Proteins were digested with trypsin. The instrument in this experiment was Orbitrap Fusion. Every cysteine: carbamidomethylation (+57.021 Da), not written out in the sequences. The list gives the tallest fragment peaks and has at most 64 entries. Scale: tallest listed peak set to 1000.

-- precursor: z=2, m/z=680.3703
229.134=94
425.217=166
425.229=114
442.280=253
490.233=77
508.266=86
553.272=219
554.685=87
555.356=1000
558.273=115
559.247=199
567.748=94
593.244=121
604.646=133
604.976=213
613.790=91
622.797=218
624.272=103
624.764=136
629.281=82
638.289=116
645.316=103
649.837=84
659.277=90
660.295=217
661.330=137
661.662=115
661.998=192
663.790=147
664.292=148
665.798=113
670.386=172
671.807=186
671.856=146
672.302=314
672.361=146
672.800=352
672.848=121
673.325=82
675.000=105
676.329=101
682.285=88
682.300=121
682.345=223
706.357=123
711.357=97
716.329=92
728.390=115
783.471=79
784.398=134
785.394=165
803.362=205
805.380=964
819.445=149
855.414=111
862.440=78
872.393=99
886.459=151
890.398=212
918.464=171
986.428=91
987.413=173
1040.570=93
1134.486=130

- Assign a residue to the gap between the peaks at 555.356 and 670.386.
  Peak-to-peak difference 115.030; matches aspartate (D), residue mass 115.027.

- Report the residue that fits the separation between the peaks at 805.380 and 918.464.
  The distance between the peaks is 113.084, which fits the residue mass of leucine or isoleucine (L/I), 113.084.

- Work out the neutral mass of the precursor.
  A neutral mass of 1358.726 Da follows from (m/z − 1.00728) × 2.

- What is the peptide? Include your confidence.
  1. YREQLDIPVAR - confident

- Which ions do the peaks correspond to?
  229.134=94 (?)
425.217=166 (?)
425.229=114 (?)
442.280=253 (y4)
490.233=77 (?)
508.266=86 (b8^2)
553.272=219 (?)
554.685=87 (?)
555.356=1000 (y5)
558.273=115 (?)
559.247=199 (?)
567.748=94 (?)
593.244=121 (?)
604.646=133 (?)
604.976=213 (?)
613.790=91 (?)
622.797=218 (?)
624.272=103 (?)
624.764=136 (?)
629.281=82 (?)
638.289=116 (?)
645.316=103 (?)
649.837=84 (?)
659.277=90 (?)
660.295=217 (?)
661.330=137 (?)
661.662=115 (?)
661.998=192 (?)
663.790=147 (?)
664.292=148 (?)
665.798=113 (?)
670.386=172 (y6)
671.807=186 (?)
671.856=146 (parent-NH3^2)
672.302=314 (?)
672.361=146 (parent-NH3^2 M+1)
672.800=352 (?)
672.848=121 (?)
673.325=82 (b5-NH3)
675.000=105 (?)
676.329=101 (?)
682.285=88 (?)
682.300=121 (?)
682.345=223 (?)
706.357=123 (?)
711.357=97 (?)
716.329=92 (?)
728.390=115 (?)
783.471=79 (y7)
784.398=134 (?)
785.394=165 (?)
803.362=205 (?)
805.380=964 (b6)
819.445=149 (?)
855.414=111 (?)
862.440=78 (?)
872.393=99 (?)
886.459=151 (?)
890.398=212 (?)
918.464=171 (b7)
986.428=91 (?)
987.413=173 (?)
1040.570=93 (y9)
1134.486=130 (?)

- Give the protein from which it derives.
  RNA polymerase sigma-54 factor (rpoN, A0AA94JP71, Flavobacterium columnare), residues 474 to 484 (shared; other genes: 3).

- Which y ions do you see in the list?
  y4, y5, y6, y7 and y9.